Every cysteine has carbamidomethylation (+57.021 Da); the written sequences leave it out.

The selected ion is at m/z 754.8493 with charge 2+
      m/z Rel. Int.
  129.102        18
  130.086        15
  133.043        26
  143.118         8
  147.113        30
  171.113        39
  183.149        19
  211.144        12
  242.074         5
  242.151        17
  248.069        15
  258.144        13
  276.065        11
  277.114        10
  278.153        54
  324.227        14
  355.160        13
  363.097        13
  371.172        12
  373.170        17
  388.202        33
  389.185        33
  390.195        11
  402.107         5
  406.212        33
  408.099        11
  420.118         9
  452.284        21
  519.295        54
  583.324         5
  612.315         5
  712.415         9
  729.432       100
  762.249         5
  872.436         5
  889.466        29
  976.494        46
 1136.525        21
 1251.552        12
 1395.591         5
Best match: LGSDCSCPILQMK [near certain]
Modified residues: only the fixed ones
Elemental formula: C61H105N17O21S3
Share of listed intensity explained: 94%
Bond coverage: 10 of 12
Observed mass: 1507.684 Da
Order not shown by the fragments: L1-G2, P8-I9
What each peak is:
129.102,y1-H2O
130.086,y1-NH3
133.043,imm(C(cam))
143.118,a2
147.113,y1
171.113,b2
183.149,internal PI-CO
211.144,internal PI
242.151,internal LQ
248.069,internal CS
258.144,b3
276.065,internal DC
278.153,y2
324.227,internal PIL
355.160,b4-H2O
363.097,internal SDC
371.172,internal CPI
373.170,b4
388.202,y3-H2O
389.185,y3-NH3
406.212,y3
408.099,internal CSC
420.118,internal GSDC
452.284,internal PILQ
519.295,y4
583.324,internal PILQM
729.432,y6
762.249,b7-H2O
872.436,y7-NH3
889.466,y7
976.494,y8
1136.525,y9
1251.552,y10

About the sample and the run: The biological source of the sample is Dreissena polymorpha. Protein digestion was performed with trypsin. Spectra were acquired on Q Exactive HF.